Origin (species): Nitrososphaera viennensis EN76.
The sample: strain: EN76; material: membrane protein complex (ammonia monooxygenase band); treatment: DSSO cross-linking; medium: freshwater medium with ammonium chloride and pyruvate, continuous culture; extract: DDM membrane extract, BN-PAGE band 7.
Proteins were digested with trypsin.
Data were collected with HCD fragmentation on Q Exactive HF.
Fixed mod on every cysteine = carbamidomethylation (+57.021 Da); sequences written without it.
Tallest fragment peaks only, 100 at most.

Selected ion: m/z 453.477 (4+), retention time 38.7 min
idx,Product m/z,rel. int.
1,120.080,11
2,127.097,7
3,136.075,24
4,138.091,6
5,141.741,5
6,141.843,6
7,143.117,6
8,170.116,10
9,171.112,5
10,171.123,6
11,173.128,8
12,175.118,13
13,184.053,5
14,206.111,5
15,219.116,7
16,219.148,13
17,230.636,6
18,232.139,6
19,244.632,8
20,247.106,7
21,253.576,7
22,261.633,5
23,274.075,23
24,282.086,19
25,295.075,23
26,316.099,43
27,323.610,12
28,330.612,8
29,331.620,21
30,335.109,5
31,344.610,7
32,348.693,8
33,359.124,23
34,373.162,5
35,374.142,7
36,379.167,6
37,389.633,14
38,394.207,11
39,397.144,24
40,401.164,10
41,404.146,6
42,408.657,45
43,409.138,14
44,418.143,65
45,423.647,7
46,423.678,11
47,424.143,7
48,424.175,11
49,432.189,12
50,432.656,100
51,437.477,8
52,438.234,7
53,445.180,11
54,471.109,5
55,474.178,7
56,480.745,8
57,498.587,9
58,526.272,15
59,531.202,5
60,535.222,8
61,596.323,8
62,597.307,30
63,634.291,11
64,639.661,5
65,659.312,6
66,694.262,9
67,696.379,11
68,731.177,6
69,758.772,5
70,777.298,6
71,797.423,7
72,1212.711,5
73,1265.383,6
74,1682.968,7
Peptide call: M[Oxidation]VAPHEAVYTVADHVR
ID confidence: 90%
Elemental formula: C79H123N23O24S
Monoisotopic mass: 1809.8832 Da
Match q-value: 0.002
From protein: Alanine--tRNA ligase (alaS, A0A060HL87)
Location: 317-332
Species: Nitrososphaera viennensis
Measured neutral mass: 1809.879 Da
Stretches of unproven order: M1-A3, P4-V8, D13-V15
Assigned peaks: 175.118 y1; 526.272 y4; 597.307 y5; 696.379 y6; 348.693 y6++; 797.423 y7; 480.745 y8++; 498.587 y13+++; 219.116 a2; 437.477 precursor-CH4SO++++; 136.075 Imm-Y